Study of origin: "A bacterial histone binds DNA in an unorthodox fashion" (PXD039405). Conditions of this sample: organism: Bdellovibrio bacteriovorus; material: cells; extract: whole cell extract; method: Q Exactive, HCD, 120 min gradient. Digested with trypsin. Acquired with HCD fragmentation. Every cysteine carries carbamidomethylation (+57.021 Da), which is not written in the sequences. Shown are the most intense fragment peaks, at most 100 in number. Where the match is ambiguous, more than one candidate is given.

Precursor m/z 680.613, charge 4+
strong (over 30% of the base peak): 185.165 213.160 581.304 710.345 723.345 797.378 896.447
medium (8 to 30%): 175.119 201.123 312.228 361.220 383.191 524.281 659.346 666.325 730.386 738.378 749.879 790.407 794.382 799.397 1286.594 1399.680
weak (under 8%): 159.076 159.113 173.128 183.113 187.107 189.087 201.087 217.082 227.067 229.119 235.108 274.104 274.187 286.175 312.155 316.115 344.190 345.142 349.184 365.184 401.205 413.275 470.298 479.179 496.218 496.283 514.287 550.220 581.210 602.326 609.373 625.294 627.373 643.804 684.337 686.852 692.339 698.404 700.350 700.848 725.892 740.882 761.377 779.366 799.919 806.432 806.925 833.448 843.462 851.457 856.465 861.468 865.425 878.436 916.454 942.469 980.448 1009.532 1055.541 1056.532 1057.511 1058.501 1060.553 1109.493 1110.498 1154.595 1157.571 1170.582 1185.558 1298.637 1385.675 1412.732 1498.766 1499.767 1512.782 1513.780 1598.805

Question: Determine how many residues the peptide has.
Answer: The peptide has 26 residues.

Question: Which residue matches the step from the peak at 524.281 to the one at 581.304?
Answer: The residue matching the gap of 57.023 is glycine (G), residue mass 57.021.

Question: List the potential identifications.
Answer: VLVTGADGFIGSHLTELLVSEGYSVR (99%)

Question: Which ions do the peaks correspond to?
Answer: int. TG = 159.076 | int. VS-CO = 159.113 | int. VT-CO = 173.128 | y1 = 175.119 | int. VT-H2O = 183.113 | a2 = 185.165 | int. VS = 187.107 | int. SE-CO = 189.087 | int. VT = 201.123 | b2 = 213.160 | int. SE = 217.082 | int. SEG = 274.104 | y2 = 274.187 | b3 = 312.228 | y3-NH3 = 344.190 | int. TGAD = 345.142 | y3 = 361.220 | b4 = 413.275 | b5 = 470.298 | y4 = 524.281 | y5 = 581.304 | y6-H2O = 692.339 | y6 = 710.345 | b15-H2O 2+ = 725.892 | y7-H2O = 779.366 | b16-H2O 2+ = 790.407 | y7 = 797.378 | y8-H2O = 878.436 | y8 = 896.447 | y9 = 1009.532

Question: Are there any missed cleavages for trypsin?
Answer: No.

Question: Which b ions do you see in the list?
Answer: b2, b3, b4 and b5.

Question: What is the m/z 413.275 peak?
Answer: m/z 413.275 corresponds to b4, i.e. the first 4 residues (VLVT), charge 1+.